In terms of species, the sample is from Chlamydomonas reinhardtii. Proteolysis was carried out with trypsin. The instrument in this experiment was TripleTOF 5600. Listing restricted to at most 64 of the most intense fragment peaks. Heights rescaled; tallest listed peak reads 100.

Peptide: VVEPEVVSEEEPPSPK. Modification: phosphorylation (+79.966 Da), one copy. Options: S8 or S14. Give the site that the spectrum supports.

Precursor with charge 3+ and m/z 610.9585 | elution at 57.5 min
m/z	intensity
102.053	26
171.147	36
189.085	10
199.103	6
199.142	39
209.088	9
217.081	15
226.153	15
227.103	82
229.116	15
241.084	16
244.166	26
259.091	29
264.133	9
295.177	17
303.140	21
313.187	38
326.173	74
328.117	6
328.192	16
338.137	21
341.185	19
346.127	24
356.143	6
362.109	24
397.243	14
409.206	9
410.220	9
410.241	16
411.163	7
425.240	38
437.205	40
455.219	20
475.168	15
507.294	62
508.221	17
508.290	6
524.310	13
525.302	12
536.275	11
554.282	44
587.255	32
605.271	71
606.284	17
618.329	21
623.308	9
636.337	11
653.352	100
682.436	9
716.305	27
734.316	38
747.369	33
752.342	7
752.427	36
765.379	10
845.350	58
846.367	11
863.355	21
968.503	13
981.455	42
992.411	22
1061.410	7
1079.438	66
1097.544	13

S14 is the site: VVEPEVVSEEEPPS[Phospho]PK. Judged by y6 at 734.316, y7 at 863.355 and y8 at 992.411, the fit is to S14 and not to S8.

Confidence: 0.99
Labelled peaks: 171.147 a2, 199.142 b2, 217.081 int(SE), 227.103 int(EP), 244.166 y2, 303.140 y5 2+, 313.187 y3-H3PO4, 326.173 int(VEP), 328.117 int(SEE-H2O), 328.192 b3, 346.127 int(SEE), 410.241 y4-H3PO4, 411.163 y3, 425.240 b4, 455.219 int(VEPE), 475.168 int(SEEE), 507.294 y5-H3PO4, 508.221 y4, 536.275 b5-H2O, 554.282 b5, 587.255 y5-H2O, 605.271 y5, 636.337 y6-H3PO4, 653.352 b6, 716.305 y6-H2O, 734.316 y6, 752.342 y13 2+, 752.427 b7, 765.379 y7-H3PO4, 845.350 y7-H2O, 863.355 y7, 968.503 b9, 981.455 y9-H3PO4, 992.411 y8, 1061.410 y9-H2O, 1079.438 y9, 1097.544 b10